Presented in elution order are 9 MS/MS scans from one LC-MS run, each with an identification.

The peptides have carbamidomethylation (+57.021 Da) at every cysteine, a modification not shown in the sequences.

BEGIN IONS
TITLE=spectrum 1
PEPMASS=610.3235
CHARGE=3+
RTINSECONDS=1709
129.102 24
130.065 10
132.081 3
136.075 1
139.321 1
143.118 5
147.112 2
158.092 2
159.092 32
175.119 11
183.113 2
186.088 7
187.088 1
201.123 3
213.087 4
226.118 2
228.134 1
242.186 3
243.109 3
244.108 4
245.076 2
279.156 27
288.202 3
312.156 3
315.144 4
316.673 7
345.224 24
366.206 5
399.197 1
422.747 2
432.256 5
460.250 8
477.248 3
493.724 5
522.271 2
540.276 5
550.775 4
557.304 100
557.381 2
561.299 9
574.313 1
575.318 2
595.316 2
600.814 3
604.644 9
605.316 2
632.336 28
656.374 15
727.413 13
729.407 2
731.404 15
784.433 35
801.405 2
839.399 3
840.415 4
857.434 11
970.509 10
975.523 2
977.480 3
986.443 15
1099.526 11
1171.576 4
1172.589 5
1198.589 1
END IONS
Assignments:
| m/z | ion |
|---|---|
| 175.119 | y1 |
| 345.224 | y3 |
| 460.250 | y4 |
| 557.304 | y5 |
| 279.156 | y5^2+ |
| 656.374 | y6 |
| 727.413 | y7 |
| 784.433 | y8 |
| 970.509 | y9 |
| 242.186 | b2 |
| 522.271 | b9^2+ |
| 550.775 | b10^2+ |
| 1171.576 | b11 |
| 158.092 | y1-NH3 |
| 540.276 | y5-NH3 |
| 477.248 | y9-NH3^2+ |
| 840.415 | b8-NH3 |
| 186.088 | int GQ |
| 213.087 | int PD |
| 228.134 | int GAV |
| 243.109 | int NQ |
| 244.108 | int WG |
| 312.156 | int VPD |
| 315.144 | int QW |
| 159.092 | imm. W |
| 1172.589 | b11 isotope |
Shortlist:
1) IKNQSTGQWGAVPDVAR isolated at M+2 (firm, 99%)
Matched intensity: 62%
Cleavages seen: 9 of 16
Source protein: Aconitate hydratase, mitochondrial (PSYICH_LOCUS15597, A0A9P0GMS2)
Residues whose order the peaks leave open: I1-K2, N3-Q8, V15-A16

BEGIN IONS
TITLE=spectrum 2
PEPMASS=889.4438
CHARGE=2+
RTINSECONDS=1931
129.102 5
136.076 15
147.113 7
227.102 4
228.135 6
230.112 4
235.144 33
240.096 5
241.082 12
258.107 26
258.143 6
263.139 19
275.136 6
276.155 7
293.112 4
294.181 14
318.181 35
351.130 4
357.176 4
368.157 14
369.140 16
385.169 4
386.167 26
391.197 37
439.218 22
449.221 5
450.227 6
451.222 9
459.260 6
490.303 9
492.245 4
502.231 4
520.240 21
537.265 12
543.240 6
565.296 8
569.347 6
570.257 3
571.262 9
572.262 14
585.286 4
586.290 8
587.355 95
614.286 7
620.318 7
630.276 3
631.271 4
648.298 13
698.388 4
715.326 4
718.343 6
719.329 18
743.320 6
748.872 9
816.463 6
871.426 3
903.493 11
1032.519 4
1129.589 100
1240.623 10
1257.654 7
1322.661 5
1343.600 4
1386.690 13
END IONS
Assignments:
| m/z | ion |
|---|---|
| 147.113 | y1 |
| 294.181 | y2 |
| 490.303 | y4 |
| 587.355 | y5 |
| 816.463 | y7 |
| 903.493 | y8 |
| 1129.589 | y10 |
| 565.296 | y10^2+ |
| 1257.654 | y11 |
| 1386.690 | y12 |
| 263.139 | b2 |
| 391.197 | b3 |
| 520.240 | b4 |
| 648.298 | b5 |
| 129.102 | y1-H2O |
| 698.388 | y6-NH3 |
| 1240.623 | y11-NH3 |
| 620.318 | y11-H2O^2+ |
| 748.872 | y13-H2O^2+ |
| 502.231 | b4-H2O |
| 631.271 | b5-NH3 |
| 235.144 | a2 |
| 492.245 | a4 |
| 227.102 | int PE |
| 228.135 | int VQ |
| 230.112 | int TQ |
| 240.096 | int QE-H2O |
| 258.107 | int QE |
| 357.176 | int VQE |
| 368.157 | int QEQ-H2O |
| 386.167 | int QEQ |
| 543.240 | int PESTQ |
| 136.076 | imm. Y |
Shortlist:
1) YVQEQPESTQPPVFK isolated at M+1 (firm, 99%)
Matched intensity: 68%
Cleavages seen: 10 of 14
Source protein: Titin (PSYICH_LOCUS13344, A0A9P0D1M7)
Residues whose order the peaks leave open: Y1-V2, P6-E7, T9-Q10, P12-V13

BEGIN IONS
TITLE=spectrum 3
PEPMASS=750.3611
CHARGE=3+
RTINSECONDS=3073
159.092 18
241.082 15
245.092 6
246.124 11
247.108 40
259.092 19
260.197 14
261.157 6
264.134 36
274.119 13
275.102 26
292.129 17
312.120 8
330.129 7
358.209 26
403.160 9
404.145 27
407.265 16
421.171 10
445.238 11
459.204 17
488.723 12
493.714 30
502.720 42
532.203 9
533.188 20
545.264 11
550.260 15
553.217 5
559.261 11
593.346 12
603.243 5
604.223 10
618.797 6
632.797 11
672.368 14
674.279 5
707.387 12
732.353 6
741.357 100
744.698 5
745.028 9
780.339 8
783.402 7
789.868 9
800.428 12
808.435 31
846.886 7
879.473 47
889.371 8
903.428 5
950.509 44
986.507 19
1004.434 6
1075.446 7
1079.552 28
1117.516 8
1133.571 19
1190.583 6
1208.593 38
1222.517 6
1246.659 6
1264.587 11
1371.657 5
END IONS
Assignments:
| m/z | ion |
|---|---|
| 260.197 | y2 |
| 407.265 | y3 |
| 593.346 | y4 |
| 707.387 | y5 |
| 808.435 | y6 |
| 879.473 | y7 |
| 950.509 | y8 |
| 1079.552 | y9 |
| 1208.593 | y10 |
| 1371.657 | y11 |
| 1190.583 | y10-H2O |
| 741.357 | y12-H2O^2+ |
| 312.120 | int EEA-H2O |
| 330.129 | int EEA |
| 403.160 | int QYE-H2O |
| 421.171 | int QYE |
| 159.092 | imm. W |
Shortlist:
1) CTPLM(ox)KQYEEAATNWFIK isolated at M+3 (firm, 98%)
Matched intensity: 39%
Cleavages seen: 10 of 17
Source protein: NADH dehydrogenase [ubiquinone] 1 beta subcomplex subunit 10 (PSYICH_LOCUS9742, A0A9P0D1Q4)
Residues whose order the peaks leave open: C1-Q7, I17-K18

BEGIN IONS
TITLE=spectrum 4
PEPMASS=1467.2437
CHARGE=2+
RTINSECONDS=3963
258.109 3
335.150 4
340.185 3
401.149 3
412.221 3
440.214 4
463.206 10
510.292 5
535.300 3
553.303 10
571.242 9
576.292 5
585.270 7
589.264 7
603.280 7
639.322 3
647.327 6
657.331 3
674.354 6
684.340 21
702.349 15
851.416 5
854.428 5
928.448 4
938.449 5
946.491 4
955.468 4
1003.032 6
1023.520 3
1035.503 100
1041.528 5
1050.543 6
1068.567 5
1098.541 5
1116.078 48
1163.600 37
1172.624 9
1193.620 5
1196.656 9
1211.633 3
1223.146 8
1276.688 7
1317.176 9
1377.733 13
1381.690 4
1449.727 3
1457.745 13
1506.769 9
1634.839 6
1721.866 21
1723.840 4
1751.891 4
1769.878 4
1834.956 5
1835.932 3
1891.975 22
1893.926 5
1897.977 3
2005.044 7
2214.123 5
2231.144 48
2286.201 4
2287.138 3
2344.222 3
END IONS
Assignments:
| m/z | ion |
|---|---|
| 335.150 | y2 |
| 463.206 | y3 |
| 576.292 | y4 |
| 647.327 | y5 |
| 851.416 | y7 |
| 938.449 | y8 |
| 1035.503 | y9 |
| 1163.600 | y10 |
| 1276.688 | y11 |
| 1377.733 | y12 |
| 1506.769 | y13 |
| 1634.839 | y14 |
| 1721.866 | y15 |
| 1834.956 | y16 |
| 1891.975 | y17 |
| 946.491 | y17^2+ |
| 2005.044 | y18 |
| 1003.032 | y18^2+ |
| 2231.144 | y20 |
| 1116.078 | y20^2+ |
| 2344.222 | y21 |
| 1172.624 | y21^2+ |
| 1223.146 | y22^2+ |
| 1317.176 | y24^2+ |
| 1381.690 | y25^2+ |
| 589.264 | b6 |
| 702.349 | b7 |
| 928.448 | b9 |
| 1041.528 | b10 |
| 1098.541 | b11 |
| 1211.633 | b12 |
| 1769.878 | b17 |
| 1897.977 | b18 |
| 2286.201 | b22 |
| 2214.123 | y20-NH3 |
| 684.340 | b7-H2O |
| 1023.520 | b10-H2O |
| 1193.620 | b12-H2O |
| 1751.891 | b17-H2O |
| 674.354 | a7 |
| 1457.745 | prec-H2O^2+ |
| 258.109 | int QE |
| 340.185 | int LPE |
| 510.292 | int PELGI |
Shortlist:
1) VAEGMTLPELGISQETIKPSGFAIQCR isolated at M+1 (firm, 99%)
Matched intensity: 84%
Cleavages seen: 21 of 26
Source protein: Pyruvate carboxylase (PSYICH_LOCUS11609, A0A9P0CYZ9)
Residues whose order the peaks leave open: V1-A2, G4-M5, P8-E9, G21-F22, C26-R27

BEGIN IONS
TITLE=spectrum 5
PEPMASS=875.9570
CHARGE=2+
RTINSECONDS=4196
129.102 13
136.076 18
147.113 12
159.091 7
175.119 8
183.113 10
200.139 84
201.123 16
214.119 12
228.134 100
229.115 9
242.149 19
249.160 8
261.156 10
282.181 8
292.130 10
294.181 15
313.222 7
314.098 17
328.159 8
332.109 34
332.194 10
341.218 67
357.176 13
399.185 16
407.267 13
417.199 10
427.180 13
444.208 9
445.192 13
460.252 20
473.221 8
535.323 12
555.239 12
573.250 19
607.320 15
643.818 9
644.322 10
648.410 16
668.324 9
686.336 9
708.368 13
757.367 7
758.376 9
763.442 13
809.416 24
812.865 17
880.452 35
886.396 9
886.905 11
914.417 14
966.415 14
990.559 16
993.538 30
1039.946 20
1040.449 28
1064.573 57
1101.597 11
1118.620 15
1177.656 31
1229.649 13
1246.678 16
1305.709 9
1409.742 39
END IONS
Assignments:
| m/z | ion |
|---|---|
| 147.113 | y1 |
| 261.156 | y2 |
| 332.194 | y3 |
| 460.252 | y5 |
| 607.320 | y6 |
| 708.368 | y7 |
| 809.416 | y8 |
| 880.452 | y9 |
| 993.538 | y10 |
| 1064.573 | y11 |
| 1177.656 | y12 |
| 1305.709 | y13 |
| 332.109 | b3 |
| 445.192 | b4 |
| 573.250 | b5 |
| 686.336 | b6 |
| 757.367 | b7 |
| 129.102 | y1-H2O |
| 314.098 | b3-H2O |
| 427.180 | b4-H2O |
| 555.239 | b5-H2O |
| 668.324 | b6-H2O |
| 417.199 | a4 |
| 357.176 | int DLQ |
| 444.208 | int SDLQ |
| 758.376 | b7 isotope |
Shortlist:
1) ESDLQIALATTFGAANK isolated at M+1 (firm, 99%)
Matched intensity: 38%
Cleavages seen: 13 of 16
Source protein: Eukaryotic translation initiation factor 3 subunit J (PSYICH_LOCUS13464, A0A9P0D799)
Residues whose order the peaks leave open: E1-D3, G13-A14

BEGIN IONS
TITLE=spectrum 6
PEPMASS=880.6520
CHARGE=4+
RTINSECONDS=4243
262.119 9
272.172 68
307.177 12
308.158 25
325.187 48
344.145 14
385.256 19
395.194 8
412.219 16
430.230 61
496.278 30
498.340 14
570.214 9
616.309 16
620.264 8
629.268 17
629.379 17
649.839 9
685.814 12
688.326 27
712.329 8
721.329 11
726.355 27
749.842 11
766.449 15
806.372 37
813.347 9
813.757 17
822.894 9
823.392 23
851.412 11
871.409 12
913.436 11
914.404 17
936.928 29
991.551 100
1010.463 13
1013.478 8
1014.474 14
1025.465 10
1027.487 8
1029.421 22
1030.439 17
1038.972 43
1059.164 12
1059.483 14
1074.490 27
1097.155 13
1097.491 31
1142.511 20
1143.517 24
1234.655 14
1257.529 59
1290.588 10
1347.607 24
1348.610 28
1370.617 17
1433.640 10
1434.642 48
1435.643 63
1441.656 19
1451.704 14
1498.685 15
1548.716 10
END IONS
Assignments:
| m/z | ion |
|---|---|
| 272.172 | y2 |
| 385.256 | y3 |
| 498.340 | y4 |
| 629.379 | y5 |
| 991.551 | y8 |
| 496.278 | y8^2+ |
| 1234.655 | y10 |
| 412.219 | y10^3+ |
| 1451.704 | y12 |
| 726.355 | y12^2+ |
| 806.372 | y13^2+ |
| 936.928 | y15^2+ |
| 1010.463 | y16^2+ |
| 1038.972 | y17^2+ |
| 1074.490 | y18^2+ |
| 1097.155 | y29^3+ |
| 344.145 | b3 |
| 688.326 | b6 |
| 913.436 | b8 |
| 1027.487 | b10 |
| 1142.511 | b11 |
| 1257.529 | b12 |
| 629.268 | b12^2+ |
| 1370.617 | b13 |
| 685.814 | b13^2+ |
| 1441.656 | b14 |
| 721.329 | b14^2+ |
| 1498.685 | b15 |
| 749.842 | b15^2+ |
| 620.264 | b12-H2O^2+ |
| 712.329 | b14-H2O^2+ |
| 262.119 | int FN |
| 570.214 | int PQGGDD |
| 1097.491 | y29^3+ isotope |
| 1143.517 | b11 isotope |
Shortlist:
1) DLDTSRPQGGDDLAGFNFCGCGWPQHMLIPR isolated at M+2 (firm, 99%)
Matched intensity: 58%
Cleavages seen: 19 of 30
Source protein: Tyrosinase copper-binding domain-containing protein (PSYICH_LOCUS2862, A0A9P0CNQ5)
Residues whose order the peaks leave open: D1-L2, T4-R6, P7-Q8, N17-F18, G20-C21, G22-W23, P24-H26, P30-R31

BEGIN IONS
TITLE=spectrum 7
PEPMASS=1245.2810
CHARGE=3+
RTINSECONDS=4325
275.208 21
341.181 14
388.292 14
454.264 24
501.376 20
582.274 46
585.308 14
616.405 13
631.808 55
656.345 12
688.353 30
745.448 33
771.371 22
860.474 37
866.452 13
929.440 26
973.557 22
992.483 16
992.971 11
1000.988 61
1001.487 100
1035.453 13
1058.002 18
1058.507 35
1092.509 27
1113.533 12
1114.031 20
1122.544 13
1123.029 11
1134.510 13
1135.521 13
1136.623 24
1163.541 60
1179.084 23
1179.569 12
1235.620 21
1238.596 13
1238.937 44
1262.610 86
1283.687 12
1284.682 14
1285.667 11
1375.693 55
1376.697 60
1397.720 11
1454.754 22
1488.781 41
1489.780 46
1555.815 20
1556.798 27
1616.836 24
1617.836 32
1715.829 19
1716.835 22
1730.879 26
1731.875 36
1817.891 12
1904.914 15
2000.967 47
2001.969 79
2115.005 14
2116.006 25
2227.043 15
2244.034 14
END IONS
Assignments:
| m/z | ion |
|---|---|
| 275.208 | y2 |
| 388.292 | y3 |
| 501.376 | y4 |
| 616.405 | y5 |
| 745.448 | y6 |
| 860.474 | y7 |
| 973.557 | y8 |
| 1136.623 | y9 |
| 1283.687 | y10 |
| 1397.720 | y11 |
| 1454.754 | y12 |
| 1555.815 | y13 |
| 1715.829 | y14 |
| 2000.967 | y17 |
| 1000.988 | y17^2+ |
| 2116.006 | y18 |
| 1058.507 | y18^2+ |
| 2244.034 | y19 |
| 1179.084 | y20^2+ |
| 1235.620 | y21^2+ |
| 341.181 | b3 |
| 454.264 | b4 |
| 585.308 | b5 |
| 656.345 | b6 |
| 771.371 | b7 |
| 929.440 | b9 |
| 1092.509 | b10 |
| 1163.541 | b11 |
| 582.274 | b11^2+ |
| 1262.610 | b12 |
| 631.808 | b12^2+ |
| 1375.693 | b13 |
| 688.353 | b13^2+ |
| 1488.781 | b14 |
| 1616.836 | b15 |
| 1731.875 | b16 |
| 992.483 | y17-NH3^2+ |
| 2227.043 | y19-NH3 |
| 1113.533 | y19-H2O^2+ |
| 1238.596 | prec-H2O^3+ |
| 1238.937 | prec-NH3^3+ |
| 1001.487 | y17^2+ isotope |
| 1114.031 | y19-H2O^2+ isotope |
| 1284.682 | y10 isotope |
| 1376.697 | b13 isotope |
| 1489.780 | b14 isotope |
| 1617.836 | b15 isotope |
| 1716.835 | y14 isotope |
| 2001.969 | y17 isotope |
Shortlist:
1) KPDIMADSAYAVLIQN(deam)PSTCTGNFYIDEDILKK isolated at M+2 (good, 85%)
2) anything else (speculative, 15%)
Matched intensity: 87%
Cleavages seen: 26 of 32
Source protein: Hydroxysteroid dehydrogenase-like protein 2 (PSYICH_LOCUS8619, A0A9P0GF12)
Residues whose order the peaks leave open: K1-D3, S8-A9, P17-T19

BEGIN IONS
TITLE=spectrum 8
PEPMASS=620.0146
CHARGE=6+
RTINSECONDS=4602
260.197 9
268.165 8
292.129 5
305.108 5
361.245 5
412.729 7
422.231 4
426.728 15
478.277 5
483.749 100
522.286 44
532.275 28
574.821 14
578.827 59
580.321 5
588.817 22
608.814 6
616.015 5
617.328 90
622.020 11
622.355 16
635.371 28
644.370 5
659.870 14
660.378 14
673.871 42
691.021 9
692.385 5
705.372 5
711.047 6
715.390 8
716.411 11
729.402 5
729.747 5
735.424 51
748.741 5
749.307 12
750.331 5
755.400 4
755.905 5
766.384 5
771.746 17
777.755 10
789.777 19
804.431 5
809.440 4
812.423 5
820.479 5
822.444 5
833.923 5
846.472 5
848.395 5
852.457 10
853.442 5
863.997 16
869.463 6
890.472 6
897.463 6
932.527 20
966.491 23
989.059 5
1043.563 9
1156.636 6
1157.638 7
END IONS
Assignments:
| m/z | ion |
|---|---|
| 260.197 | y2 |
| 361.245 | y3 |
| 1043.563 | y9 |
| 522.286 | y9^2+ |
| 578.827 | y10^2+ |
| 635.371 | y11^2+ |
| 735.424 | y13^2+ |
| 820.479 | y15^2+ |
| 863.997 | y16^2+ |
| 932.527 | y17^2+ |
| 622.020 | y17^3+ |
| 989.059 | y18^2+ |
| 716.411 | y20^3+ |
| 789.777 | y22^3+ |
| 846.472 | y24^3+ |
| 715.390 | b6 |
| 426.728 | b7^2+ |
| 966.491 | b8 |
| 483.749 | b8^2+ |
| 532.275 | b9^2+ |
| 588.817 | b10^2+ |
| 617.328 | b11^2+ |
| 673.871 | b12^2+ |
| 755.400 | b13^2+ |
| 812.423 | b15^2+ |
| 711.047 | b20^3+ |
| 748.741 | b21^3+ |
| 777.755 | b22^3+ |
| 608.814 | b11-NH3^2+ |
| 268.165 | int PLG |
| 622.355 | y17^3+ isotope |
| 755.905 | b13^2+ isotope |
Shortlist:
1) NIRPSFHNPLGLYGGLIHSGISIILGGREPWTLK isolated at M+2 (firm, 99%)
Matched intensity: 76%
Cleavages seen: 22 of 33
Source protein: Electron transfer flavoprotein-ubiquinone oxidoreductase (PSYICH_LOCUS3853, A0A9P0CIP4)
Residues whose order the peaks leave open: N1-F6, G26-W31, L33-K34

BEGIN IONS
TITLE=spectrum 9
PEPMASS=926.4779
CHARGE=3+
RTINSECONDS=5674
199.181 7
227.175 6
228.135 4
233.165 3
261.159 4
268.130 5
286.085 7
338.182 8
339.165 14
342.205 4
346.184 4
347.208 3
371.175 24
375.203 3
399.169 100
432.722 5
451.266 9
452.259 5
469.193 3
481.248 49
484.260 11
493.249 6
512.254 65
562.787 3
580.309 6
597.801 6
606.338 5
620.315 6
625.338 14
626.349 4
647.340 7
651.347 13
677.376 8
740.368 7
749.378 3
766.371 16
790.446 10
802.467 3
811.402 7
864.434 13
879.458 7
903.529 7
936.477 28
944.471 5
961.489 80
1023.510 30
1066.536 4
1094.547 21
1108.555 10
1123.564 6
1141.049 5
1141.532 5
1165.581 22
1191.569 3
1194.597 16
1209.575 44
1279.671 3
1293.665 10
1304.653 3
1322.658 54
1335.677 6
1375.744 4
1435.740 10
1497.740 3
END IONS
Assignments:
| m/z | ion |
|---|---|
| 620.315 | y6 |
| 864.434 | y8 |
| 432.722 | y8^2+ |
| 961.489 | y9 |
| 481.248 | y9^2+ |
| 1108.555 | y10 |
| 1165.581 | y11 |
| 1335.677 | y13 |
| 227.175 | b2 |
| 342.205 | b3 |
| 1066.536 | b10 |
| 1123.564 | b11 |
| 1194.597 | b12 |
| 1293.665 | b13 |
| 1497.740 | b15 |
| 749.378 | y7-H2O |
| 944.471 | y9-NH3 |
| 1322.658 | y26-H2O^2+ |
| 199.181 | a2 |
| 228.135 | int VGA |
| 375.203 | int GAVF |
Shortlist:
1) ILDNPLEGDVGAVFGLGFPPFSGGPFR isolated at M+2 (firm, 99%)
Matched intensity: 36%
Cleavages seen: 13 of 26
Source protein: Trifunctional enzyme subunit alpha, mitochondrial (PSYICH_LOCUS4018, A0A9P0CMP8)
Residues whose order the peaks leave open: N4-V10, P20-F21, S22-R27

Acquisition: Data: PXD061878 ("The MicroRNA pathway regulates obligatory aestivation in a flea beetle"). Material from Psylliodes chrysocephalus was analysed. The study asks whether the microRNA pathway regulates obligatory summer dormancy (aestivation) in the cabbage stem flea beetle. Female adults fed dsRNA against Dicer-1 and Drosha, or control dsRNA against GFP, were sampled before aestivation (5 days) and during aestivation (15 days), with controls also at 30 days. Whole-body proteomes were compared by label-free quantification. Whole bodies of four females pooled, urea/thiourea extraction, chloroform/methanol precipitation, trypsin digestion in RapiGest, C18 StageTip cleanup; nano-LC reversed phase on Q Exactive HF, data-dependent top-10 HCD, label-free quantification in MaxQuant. Recorded for this sample: material: whole body, adult females (pool of 4). The proteins were cleaved with trypsin. The peptide ions were fragmented by HCD.